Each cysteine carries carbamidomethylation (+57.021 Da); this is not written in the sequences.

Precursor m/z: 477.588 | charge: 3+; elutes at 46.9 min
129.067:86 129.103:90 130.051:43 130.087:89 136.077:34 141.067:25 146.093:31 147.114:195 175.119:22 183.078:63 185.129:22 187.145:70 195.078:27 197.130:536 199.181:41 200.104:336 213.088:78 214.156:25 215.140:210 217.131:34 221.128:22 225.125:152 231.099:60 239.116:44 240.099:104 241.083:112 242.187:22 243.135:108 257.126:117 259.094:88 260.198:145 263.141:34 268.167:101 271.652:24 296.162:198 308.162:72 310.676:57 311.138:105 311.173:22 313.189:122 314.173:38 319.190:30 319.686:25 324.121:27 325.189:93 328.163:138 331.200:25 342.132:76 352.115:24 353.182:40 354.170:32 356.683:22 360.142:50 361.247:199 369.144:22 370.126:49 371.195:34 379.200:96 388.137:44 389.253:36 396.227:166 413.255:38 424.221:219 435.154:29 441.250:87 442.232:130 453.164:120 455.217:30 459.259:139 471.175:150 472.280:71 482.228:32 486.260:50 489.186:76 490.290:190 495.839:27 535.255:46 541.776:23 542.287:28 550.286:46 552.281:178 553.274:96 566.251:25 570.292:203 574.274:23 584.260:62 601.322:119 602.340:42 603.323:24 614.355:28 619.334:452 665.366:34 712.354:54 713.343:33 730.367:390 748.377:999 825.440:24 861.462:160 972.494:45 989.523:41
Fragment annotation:
y6+	748.377
y5+	619.334
y6-H2O+	730.367
int. AQ	200.104
b4-H2O+	424.221
a2+	215.140
b5+	570.292
y3+	361.247
b3-H2O+	296.162
y1+	147.114
y4+	490.290
b5-H2O+	552.281
y7+	861.462
b2-H2O+	225.125
y2+	260.198
int. AQQ	328.163
b4+	442.232
int. LAQ	313.189
y5-H2O+	601.322
int. QQ	257.126
int. EE-H2O	241.083
b2+	243.135
y1-H2O+	129.103
y1-NH3+	130.087
int. EE	259.094
int. LAQQ	441.250
int. ET-H2O	213.088
int. EET-H2O	342.132
int. EEET	489.186
y4-H2O+	472.280
int. ET	231.099
y8-H2O++	486.260
int. EET	360.142
int. EEE-H2O	370.126
y9-H2O++	550.286
y8-NH3+	972.494
int. EEE	388.137
y8+	989.523
int. QIE-H2O	353.182
b3+	314.173
int. QIE	371.195
b6-H2O+	665.366
int. LA	185.129
y2-H2O+	242.187
Shortlist:
1. ELAQQIEEETIK - 99%
PTMs: none
Formula: C61H103N15O24
Source protein: Probable ATP-dependent RNA helicase DDX23 (DDX23, Q9BUQ8)
Position in protein: 479-490
Taxon: Homo sapiens
Precursor neutral mass: 1429.742 Da

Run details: Material from Homo sapiens was analysed. Digest: trypsin. Peptide fragmentation: HCD.